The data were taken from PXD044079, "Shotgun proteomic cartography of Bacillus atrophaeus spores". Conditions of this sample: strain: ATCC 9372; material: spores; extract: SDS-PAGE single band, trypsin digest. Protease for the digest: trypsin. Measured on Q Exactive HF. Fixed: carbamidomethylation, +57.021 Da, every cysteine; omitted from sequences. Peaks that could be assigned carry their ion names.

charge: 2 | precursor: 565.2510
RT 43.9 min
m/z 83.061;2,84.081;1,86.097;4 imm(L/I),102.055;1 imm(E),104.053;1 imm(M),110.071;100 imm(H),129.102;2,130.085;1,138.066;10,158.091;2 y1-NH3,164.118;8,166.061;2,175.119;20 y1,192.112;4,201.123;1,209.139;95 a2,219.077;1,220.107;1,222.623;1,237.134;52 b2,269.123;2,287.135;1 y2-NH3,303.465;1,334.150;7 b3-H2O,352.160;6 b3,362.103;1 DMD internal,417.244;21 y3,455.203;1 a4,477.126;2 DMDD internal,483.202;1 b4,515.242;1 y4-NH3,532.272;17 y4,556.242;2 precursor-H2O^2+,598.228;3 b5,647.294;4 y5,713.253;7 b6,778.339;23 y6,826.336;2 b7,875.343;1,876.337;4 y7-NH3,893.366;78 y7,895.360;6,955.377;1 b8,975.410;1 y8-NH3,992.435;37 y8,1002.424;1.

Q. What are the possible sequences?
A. HVDMDDLER
Certainty: 99%
Other candidates: none